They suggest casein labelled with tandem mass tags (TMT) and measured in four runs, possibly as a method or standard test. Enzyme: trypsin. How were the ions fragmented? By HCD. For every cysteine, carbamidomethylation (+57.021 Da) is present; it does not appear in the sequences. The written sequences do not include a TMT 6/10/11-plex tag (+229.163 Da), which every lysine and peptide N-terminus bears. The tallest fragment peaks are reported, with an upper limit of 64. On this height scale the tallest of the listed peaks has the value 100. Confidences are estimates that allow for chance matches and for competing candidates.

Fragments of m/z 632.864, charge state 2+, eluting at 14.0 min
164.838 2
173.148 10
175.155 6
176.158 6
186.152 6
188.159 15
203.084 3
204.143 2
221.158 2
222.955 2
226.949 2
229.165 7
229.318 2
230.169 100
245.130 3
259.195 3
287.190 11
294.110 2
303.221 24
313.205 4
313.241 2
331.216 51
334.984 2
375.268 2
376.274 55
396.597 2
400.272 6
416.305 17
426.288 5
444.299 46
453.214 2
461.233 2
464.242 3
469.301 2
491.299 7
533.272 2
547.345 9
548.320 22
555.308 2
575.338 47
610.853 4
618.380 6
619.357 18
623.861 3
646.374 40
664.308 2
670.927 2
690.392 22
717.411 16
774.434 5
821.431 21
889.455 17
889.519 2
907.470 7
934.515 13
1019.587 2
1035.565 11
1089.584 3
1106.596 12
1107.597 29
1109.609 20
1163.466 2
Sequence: TLMAAGDK
Certainty: 99%
Could also be: none
Modified residues: only the fixed ones | Explained intensity: 73% | Cleavages seen: 7 of 7 | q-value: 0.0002 | Residues the ladder does not order: none
Ion assignments:
mz,ion
230.169,tag ion
376.274,y1
331.216,b1
575.338,b3
444.299,b2
646.374,b4
303.221,a1
690.392,y5
548.320,y3
821.431,y6
619.357,y4
889.455,b7
416.305,a2
717.411,b5
934.515,y7
547.345,a3
491.299,y2
618.380,a4
426.288,b2-H2O
774.434,b6
623.861,parent-H2O^2+
245.130,int. LM
203.084,int. MA